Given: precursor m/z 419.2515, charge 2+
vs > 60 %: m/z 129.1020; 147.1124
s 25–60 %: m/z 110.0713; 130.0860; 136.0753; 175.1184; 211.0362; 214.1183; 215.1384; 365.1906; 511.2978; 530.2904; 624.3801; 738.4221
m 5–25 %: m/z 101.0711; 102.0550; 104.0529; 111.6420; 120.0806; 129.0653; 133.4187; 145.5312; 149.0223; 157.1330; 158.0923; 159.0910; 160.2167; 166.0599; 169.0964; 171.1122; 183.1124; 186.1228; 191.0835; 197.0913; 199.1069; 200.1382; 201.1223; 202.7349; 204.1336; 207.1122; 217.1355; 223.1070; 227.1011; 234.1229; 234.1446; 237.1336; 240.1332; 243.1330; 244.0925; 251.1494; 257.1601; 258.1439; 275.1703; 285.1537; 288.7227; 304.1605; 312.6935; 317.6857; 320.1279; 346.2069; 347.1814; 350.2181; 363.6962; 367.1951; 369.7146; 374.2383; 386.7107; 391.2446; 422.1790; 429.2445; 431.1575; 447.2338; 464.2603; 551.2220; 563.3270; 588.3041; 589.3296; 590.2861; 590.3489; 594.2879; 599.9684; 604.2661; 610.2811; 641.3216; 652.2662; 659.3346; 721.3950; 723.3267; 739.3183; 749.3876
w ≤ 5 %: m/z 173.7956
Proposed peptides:
1) VNLHVQK (prob. 0.99)
Mods: none; Theoretical neutral mass: 836.4868 Da; Backbone bonds with an ion: 6 of 6; Protein match: Uncharacterized protein LOC116308546 (LOC116308546, A0A6P8JEN2); Position in protein: 86-92; Neutral mass: 836.488 Da; Residues whose order the peaks leave open: none
Identified fragments: 101.0711 is immonium Q | 110.0713 is immonium H | 129.1020 is y1-H2O | 130.0860 is y1-NH3 | 147.1124 is y1 | 186.1228 is a2 | 197.0913 is b2-NH3 | 214.1183 is b2 | 257.1601 is y2-H2O | 258.1439 is y2-NH3 | 275.1703 is y2 | 312.6935 is y5++ | 350.2181 is internal LHV | 365.1906 is internal NLH | 369.7146 is y6++ | 374.2383 is y3 | 447.2338 is b4-NH3 | 464.2603 is b4 | 511.2978 is y4 | 563.3270 is b5 | 624.3801 is y5 | 721.3950 is y6-NH3 | 738.4221 is y6

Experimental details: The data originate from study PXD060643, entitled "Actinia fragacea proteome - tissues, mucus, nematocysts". The biological source of the sample is Actinia fragacea. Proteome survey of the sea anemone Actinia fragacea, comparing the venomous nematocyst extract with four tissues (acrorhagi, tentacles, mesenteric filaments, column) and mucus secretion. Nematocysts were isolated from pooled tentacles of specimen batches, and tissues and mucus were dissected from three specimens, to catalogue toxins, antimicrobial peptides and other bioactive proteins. Sample conditions: material: nematocysts; extract: SDT buffer protein extract, trypsin digest. Proteolytic enzyme: trypsin. These spectra were measured on Q Exactive HF.